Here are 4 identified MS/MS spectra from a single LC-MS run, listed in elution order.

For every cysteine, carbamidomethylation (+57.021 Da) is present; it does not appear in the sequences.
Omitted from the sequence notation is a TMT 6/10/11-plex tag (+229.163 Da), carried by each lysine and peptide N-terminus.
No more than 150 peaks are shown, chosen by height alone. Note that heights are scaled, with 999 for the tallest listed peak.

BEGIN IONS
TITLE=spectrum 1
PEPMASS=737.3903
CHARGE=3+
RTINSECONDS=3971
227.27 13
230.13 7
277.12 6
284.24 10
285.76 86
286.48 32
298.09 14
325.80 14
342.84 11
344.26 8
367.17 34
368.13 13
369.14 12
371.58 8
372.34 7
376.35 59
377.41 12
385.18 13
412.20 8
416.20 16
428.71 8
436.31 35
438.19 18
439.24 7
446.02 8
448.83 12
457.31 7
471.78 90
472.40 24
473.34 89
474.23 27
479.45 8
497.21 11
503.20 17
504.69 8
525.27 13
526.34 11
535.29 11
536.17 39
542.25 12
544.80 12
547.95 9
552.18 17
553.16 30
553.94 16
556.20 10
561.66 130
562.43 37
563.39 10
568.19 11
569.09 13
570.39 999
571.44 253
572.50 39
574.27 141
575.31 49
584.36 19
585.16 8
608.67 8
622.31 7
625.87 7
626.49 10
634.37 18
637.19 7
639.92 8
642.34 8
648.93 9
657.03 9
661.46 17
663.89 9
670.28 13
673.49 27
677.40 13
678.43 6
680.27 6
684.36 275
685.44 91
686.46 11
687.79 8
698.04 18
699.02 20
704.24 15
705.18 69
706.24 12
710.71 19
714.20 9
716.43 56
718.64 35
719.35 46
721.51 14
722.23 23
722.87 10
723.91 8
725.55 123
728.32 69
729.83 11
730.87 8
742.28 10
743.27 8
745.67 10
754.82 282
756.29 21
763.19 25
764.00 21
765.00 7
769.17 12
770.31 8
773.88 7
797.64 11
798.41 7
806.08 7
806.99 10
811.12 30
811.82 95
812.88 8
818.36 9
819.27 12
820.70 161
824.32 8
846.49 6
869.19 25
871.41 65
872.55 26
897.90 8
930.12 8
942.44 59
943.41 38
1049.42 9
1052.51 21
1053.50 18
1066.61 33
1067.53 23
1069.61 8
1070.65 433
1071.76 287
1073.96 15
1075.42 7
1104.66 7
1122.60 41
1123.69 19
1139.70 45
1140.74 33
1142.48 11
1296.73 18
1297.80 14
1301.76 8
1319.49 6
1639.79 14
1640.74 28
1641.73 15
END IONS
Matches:
#1 DASAPAEAQPEGTANPPK as its M+1 isotope [99%]
Neutral mass: 2209.149 Da (M+1 peak)
Interpreted peaks: 285.76 -> y3++; 376.35 -> y1; 377.41 -> y1 M+1; 471.78 -> b8++; 473.34 -> y2; 474.23 -> y2 M+1; 561.66 -> y9-H2O++ or y9-NH3++; 570.39 -> y3; 571.44 -> y3 M+1; 574.27 -> b4; 684.36 -> y4; 685.44 -> y4 M+1; 725.55 -> y12-H2O++; 728.32 -> b13++; 754.82 -> b14-H2O++ or b14-NH3++; 811.82 -> b15-H2O++ or b15-NH3++; 820.70 -> b15++; 869.19 -> b16++; 871.41 -> b7; 872.55 -> b7 M+1; 942.44 -> b8; 943.41 -> b8 M+1; 1052.51 -> b9-H2O; 1070.65 -> b9; 1071.76 -> b9 M+1; 1122.60 -> y9-NH3; 1123.69 -> y9-NH3 M+1; 1139.70 -> y9; 1140.74 -> y9 M+1

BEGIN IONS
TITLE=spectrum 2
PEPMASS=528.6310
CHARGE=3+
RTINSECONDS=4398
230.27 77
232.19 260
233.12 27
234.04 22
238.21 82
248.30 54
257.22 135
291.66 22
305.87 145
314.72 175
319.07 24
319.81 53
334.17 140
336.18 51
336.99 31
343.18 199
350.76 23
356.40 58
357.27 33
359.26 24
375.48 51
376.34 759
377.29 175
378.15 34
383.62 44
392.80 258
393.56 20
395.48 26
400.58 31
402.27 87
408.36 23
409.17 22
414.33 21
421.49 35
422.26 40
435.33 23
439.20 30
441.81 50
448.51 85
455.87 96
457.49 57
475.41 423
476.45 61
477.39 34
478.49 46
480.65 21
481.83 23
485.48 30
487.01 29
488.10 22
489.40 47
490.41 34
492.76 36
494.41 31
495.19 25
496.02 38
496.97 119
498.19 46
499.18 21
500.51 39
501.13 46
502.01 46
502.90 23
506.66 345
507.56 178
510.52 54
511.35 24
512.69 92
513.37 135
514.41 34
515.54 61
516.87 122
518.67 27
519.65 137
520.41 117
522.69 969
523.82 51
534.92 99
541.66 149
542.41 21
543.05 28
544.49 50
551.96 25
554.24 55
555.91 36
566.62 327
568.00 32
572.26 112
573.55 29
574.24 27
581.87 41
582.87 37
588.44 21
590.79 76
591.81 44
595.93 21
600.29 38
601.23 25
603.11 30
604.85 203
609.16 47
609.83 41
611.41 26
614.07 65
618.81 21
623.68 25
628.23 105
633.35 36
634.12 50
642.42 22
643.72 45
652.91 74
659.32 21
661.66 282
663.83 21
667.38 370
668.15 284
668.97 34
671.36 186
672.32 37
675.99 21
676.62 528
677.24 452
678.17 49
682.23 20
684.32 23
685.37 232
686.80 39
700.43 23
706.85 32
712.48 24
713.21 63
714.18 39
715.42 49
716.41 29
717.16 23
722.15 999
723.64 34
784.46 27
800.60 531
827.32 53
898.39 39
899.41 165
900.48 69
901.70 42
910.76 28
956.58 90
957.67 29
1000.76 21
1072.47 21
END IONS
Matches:
#1 GDLGVEVGN[Deamidated]HK [99%]
Neutral mass: 1582.871 Da
Interpreted peaks: 257.22 -> y2++; 314.72 -> y3++; 343.18 -> y4++; 376.34 -> y1; 377.29 -> y1 M+1; 392.80 -> y5++; 402.27 -> b2; 506.66 -> y7++; 513.37 -> y2; 514.41 -> y2 M+1; 522.69 -> prec-H2O+++; 572.26 -> b4; 604.85 -> b10++; 628.23 -> y3; 667.38 -> y4-H2O; 671.36 -> b5; 672.32 -> b5 M+1; 685.37 -> y4; 784.46 -> y5; 800.60 -> b6; 899.41 -> b7; 900.48 -> b7 M+1; 956.58 -> b8; 957.67 -> b8 M+1

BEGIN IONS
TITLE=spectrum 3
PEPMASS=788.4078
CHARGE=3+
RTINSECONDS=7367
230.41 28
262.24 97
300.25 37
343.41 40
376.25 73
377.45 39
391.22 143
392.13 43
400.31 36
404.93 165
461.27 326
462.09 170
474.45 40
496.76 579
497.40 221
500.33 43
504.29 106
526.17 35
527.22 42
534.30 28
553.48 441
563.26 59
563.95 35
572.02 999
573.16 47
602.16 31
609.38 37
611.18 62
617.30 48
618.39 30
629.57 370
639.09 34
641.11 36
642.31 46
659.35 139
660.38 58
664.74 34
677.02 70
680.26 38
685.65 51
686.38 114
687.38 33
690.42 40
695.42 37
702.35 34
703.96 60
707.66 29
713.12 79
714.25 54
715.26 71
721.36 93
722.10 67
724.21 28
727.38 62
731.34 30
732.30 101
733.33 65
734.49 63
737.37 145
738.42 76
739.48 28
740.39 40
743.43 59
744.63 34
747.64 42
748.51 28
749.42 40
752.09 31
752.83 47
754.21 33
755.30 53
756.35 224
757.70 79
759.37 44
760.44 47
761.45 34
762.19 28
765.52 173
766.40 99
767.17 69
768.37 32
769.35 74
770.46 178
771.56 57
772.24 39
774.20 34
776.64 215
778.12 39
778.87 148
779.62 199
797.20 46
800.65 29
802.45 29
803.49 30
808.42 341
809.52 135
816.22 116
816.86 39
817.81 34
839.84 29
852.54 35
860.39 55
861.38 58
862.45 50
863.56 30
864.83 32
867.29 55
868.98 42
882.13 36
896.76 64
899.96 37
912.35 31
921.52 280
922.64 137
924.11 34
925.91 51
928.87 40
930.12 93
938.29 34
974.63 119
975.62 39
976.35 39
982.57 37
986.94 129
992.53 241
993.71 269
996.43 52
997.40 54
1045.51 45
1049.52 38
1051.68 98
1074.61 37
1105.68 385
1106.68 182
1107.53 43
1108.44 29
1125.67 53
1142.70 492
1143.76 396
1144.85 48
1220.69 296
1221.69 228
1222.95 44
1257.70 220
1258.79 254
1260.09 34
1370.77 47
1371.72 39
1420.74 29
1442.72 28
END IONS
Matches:
#1 TYDQALAIDPANQDLLESR as its M+1 isotope [98%]
Neutral mass: 2362.202 Da (M+1 peak)
Interpreted peaks: 262.24 -> y2; 391.22 -> y3; 392.13 -> y3 M+1; 404.93 -> b5++; 461.27 -> b6++; 496.76 -> b7++; 504.29 -> y4; 553.48 -> b8++; 572.02 -> y10++; 609.38 -> b3; 629.57 -> y11++; 659.35 -> b10++; 721.36 -> y13++; 732.30 -> y6; 737.37 -> b4; 738.42 -> b4 M+1; 808.42 -> b5; 809.52 -> b5 M+1; 816.22 -> b13++; 921.52 -> b6; 922.64 -> b6 M+1; 930.12 -> b15++; 974.63 -> y8; 986.94 -> b16++; 992.53 -> b7; 1045.51 -> y9; 1105.68 -> b8; 1106.68 -> b8 M+1; 1142.70 -> y10; 1143.76 -> y10 M+1; 1220.69 -> b9; 1221.69 -> b9 M+1; 1257.70 -> y11

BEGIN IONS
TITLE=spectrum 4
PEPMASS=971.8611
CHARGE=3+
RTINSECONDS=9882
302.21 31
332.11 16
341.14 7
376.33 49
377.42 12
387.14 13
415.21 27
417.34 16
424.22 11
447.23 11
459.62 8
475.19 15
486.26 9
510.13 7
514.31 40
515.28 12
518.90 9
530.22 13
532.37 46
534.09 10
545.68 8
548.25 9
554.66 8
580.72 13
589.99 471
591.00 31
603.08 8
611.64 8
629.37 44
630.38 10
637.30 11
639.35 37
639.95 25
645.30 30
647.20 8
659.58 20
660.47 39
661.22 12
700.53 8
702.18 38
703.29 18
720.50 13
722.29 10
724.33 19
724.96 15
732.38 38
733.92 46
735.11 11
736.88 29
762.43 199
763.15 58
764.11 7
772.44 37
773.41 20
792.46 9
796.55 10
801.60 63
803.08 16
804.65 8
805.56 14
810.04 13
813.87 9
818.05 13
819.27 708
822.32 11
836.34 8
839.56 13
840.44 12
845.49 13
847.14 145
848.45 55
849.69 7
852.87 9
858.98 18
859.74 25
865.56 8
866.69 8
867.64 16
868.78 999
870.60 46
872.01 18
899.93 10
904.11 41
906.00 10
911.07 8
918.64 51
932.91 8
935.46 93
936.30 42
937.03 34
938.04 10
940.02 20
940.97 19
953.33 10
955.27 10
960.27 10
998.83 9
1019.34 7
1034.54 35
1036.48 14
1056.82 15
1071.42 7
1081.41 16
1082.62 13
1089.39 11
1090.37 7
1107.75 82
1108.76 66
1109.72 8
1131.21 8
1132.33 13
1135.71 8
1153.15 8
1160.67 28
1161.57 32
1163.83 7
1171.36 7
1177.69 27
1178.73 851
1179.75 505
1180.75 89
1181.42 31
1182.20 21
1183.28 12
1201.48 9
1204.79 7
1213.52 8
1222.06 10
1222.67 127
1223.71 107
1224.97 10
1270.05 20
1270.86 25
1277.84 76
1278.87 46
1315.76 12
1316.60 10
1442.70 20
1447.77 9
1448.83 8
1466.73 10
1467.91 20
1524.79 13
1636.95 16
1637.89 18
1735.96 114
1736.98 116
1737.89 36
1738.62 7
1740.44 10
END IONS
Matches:
#1 SVQDLYTADPFGLVPYAN[Deamidated]SLGVK [98%]
Neutral mass: 2912.561 Da
Interpreted peaks: 376.33 -> y1; 377.42 -> y1 M+1; 514.31 -> y3-H2O; 515.28 -> y3-H2O M+1; 532.37 -> y3; 589.99 -> y9++; 639.35 -> y10++; 732.38 -> y5; 733.92 -> b11++; 762.43 -> b12++; 772.44 -> b5; 773.41 -> b5 M+1; 819.27 -> b13++; 859.74 -> b14-H2O++; 868.78 -> b14++; 904.11 -> y15++; 918.64 -> y7; 935.46 -> b6; 936.30 -> b6 M+1; 1107.75 -> b8; 1108.76 -> b8 M+1; 1160.67 -> y9-H2O; 1178.73 -> y9; 1179.75 -> y9 M+1; 1222.67 -> b9; 1223.71 -> b9 M+1; 1277.84 -> y10; 1278.87 -> y10 M+1; 1735.96 -> b14; 1736.98 -> b14 M+1

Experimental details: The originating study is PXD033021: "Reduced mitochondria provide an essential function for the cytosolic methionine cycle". This sample is of Paratrimastix pyriformis origin. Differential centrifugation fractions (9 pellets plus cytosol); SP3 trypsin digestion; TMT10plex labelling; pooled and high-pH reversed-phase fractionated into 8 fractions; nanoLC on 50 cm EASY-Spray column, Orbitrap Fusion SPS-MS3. Conditions of this sample: material: cells; tmt channels: differential centrifugation subcellular fractions (LOPIT). The proteins were cleaved with trypsin. Run on Orbitrap Fusion, fragmented with CID. MS2 resolution: low (0.5 m/z tolerance).